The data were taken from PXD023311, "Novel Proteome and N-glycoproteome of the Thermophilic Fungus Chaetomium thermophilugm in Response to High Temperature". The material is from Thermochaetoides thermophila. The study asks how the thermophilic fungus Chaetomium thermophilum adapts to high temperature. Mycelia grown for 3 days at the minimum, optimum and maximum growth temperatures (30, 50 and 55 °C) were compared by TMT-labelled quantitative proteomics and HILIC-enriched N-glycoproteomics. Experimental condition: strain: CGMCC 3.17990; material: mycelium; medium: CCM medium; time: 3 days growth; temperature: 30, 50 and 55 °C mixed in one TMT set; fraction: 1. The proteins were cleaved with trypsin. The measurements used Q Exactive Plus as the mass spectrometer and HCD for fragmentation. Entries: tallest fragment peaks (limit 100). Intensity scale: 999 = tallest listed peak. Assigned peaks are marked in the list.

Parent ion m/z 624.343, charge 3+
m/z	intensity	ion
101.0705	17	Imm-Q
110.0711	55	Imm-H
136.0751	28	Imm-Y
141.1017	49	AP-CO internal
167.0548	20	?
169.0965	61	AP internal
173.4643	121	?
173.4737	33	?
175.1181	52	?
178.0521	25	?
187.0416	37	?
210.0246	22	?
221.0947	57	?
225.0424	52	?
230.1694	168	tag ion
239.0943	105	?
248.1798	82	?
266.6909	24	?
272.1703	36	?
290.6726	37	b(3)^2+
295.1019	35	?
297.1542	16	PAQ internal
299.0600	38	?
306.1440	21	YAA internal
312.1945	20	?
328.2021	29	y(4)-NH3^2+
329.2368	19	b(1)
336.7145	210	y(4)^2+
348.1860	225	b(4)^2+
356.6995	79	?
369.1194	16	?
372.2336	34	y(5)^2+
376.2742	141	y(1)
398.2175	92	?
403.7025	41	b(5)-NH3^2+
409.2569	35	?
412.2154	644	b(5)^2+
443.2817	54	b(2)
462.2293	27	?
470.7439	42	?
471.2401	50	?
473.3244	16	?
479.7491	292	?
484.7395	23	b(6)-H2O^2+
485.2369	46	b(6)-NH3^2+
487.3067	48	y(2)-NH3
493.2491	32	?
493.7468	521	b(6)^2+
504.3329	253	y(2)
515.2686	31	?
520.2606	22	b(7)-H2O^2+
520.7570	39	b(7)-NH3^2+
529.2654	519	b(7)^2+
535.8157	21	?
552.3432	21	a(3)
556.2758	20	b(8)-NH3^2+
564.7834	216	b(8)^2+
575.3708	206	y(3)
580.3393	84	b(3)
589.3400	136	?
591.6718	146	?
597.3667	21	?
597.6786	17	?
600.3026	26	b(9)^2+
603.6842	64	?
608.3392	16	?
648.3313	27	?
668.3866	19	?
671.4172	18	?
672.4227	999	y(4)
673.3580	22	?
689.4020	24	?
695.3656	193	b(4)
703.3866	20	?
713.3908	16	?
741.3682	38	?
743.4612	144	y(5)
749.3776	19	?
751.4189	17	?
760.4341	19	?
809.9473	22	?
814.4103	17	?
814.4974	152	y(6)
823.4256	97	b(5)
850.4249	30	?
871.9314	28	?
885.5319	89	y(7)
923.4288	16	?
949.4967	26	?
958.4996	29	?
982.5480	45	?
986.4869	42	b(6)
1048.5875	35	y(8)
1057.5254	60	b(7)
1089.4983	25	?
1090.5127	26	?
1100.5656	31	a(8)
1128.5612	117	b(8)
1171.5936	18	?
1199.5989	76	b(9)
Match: [TMT6plex]-VNHDQYAAAPAQK[TMT6plex]
Certainty: 0.99
Lower-ranked matches: none
Monoisotopic mass: 1870.0103 Da
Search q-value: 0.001
From protein: Uncharacterized protein (CTHT_0025970, G0S697)
Protein positions: 7-19
Observed mass: 1870.007 Da